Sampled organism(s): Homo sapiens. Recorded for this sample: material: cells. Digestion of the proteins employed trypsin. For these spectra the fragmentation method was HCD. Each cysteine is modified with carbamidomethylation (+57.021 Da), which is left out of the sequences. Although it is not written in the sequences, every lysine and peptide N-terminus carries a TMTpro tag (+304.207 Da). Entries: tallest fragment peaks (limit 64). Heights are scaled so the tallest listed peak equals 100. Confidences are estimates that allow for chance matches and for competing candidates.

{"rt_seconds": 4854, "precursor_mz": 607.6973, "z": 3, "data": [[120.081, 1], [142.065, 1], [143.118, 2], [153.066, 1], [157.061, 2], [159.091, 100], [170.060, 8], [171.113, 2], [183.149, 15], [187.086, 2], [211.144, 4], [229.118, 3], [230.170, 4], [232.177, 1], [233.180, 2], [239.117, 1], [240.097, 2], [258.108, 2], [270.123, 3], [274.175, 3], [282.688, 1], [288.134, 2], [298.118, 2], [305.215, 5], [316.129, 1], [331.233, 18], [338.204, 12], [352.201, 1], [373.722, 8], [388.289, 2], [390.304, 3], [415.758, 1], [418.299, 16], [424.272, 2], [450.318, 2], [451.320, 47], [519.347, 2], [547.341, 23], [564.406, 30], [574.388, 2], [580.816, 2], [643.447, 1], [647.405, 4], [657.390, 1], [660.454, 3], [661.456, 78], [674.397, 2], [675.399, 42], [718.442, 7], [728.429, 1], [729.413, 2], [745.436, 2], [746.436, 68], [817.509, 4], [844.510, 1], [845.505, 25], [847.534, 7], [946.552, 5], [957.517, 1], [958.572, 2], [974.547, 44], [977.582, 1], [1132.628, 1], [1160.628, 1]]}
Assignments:
mz,ion
143.12,internal-AV-CO
159.09,W immonium
171.11,internal-AV
183.15,internal-PL-CO
211.14,internal-PL
229.12,internal-VE
240.10,internal-EQ-H2O
258.11,internal-EQ
288.13,internal-EW-CO
298.12,internal-EW-H2O
305.22,whole tag
316.13,internal-EW
331.23,y3++
390.30,a1
415.76,y4-NH3++
418.30,b1
424.27,y4++
451.32,y1
519.35,a2
547.34,b2
564.41,y2
643.45,y3-H2O
647.41,a3
657.39,b3-H2O
661.46,y3
675.40,b3
718.44,a4
728.43,b4-H2O
729.41,b4-NH3
746.44,b4
817.51,a5
845.51,b5
847.53,y4
946.55,a6
957.52,b6-NH3
958.57,y5-H2O
974.55,b6
1132.63,a7
1160.63,b7
ID: LEQAVEWPLK - 99%
Elemental formula: C73[13C]14H139N15[15N]4O22; Calculated mass: 1820.0693 Da; Explained intensity: 89%; Cleavages seen: 9 of 9; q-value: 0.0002; Residues the ladder does not order: none